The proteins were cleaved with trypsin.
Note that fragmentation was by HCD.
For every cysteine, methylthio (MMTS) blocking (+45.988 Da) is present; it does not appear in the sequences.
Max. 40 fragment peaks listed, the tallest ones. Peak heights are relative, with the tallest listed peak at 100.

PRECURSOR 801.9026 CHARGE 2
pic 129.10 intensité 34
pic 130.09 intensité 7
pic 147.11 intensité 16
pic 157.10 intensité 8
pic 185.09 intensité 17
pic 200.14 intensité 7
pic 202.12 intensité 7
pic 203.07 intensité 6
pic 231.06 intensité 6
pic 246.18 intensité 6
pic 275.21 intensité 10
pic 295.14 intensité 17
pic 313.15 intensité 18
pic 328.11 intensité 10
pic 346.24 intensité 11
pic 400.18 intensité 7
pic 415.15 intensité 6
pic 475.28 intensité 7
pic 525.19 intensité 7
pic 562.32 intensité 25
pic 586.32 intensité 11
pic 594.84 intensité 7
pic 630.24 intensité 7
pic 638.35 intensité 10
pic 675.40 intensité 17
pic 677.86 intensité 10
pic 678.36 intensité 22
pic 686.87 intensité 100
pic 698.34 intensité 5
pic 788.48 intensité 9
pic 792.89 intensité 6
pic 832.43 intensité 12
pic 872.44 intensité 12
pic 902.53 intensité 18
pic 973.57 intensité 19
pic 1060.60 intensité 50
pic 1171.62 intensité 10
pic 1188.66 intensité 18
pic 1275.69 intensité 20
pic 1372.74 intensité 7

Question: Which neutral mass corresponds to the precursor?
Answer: 1601.791 Da. Working: subtract the proton mass 1.00728 from the m/z, then multiply by 2.

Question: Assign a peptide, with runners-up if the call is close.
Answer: DDPSQSANLLSEAKK
Confidence: 0.99

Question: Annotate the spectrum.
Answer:
686.87,y13++
1060.60,y10
129.10,y1-H2O
562.32,y5
678.36,y13-NH3++
1275.69,y12
973.57,y9
1188.66,y11
313.15,int(PSQ)
902.53,y8
185.09,int(PS)
675.40,y6
295.14,int(PSQ-H2O)
147.11,y1
346.24,y3
586.32,y11-NH3++
328.11,b3
638.35,y12++
677.86,y13-H2O++
1171.62,y11-NH3
275.21,y2
788.48,y7
157.10,int(PS-CO)
200.14,int(AK)
594.84,y11++
400.18,int(PSQS)
630.24,b6
1372.74,y13
130.09,y1-NH3
475.28,y4
525.19,b5-H2O
792.89,p-H2O++
415.15,b4
203.07,a2
231.06,b2

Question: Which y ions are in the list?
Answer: y1, y2, y3, y4, y5, y6, y7, y8, y9, y10, y11, y12 and y13.

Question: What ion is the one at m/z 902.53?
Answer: m/z 902.53 is identified as y8, representing the last 8 residues (NLLSEAKK), charge 1+.

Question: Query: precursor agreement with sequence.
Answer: Theoretical m/z = 801.9021, thus error = +0.6 ppm.

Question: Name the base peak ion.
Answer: The m/z 686.87 peak is y13++, meaning the last 13 residues (PSQSANLLSEAKK), charge 2+.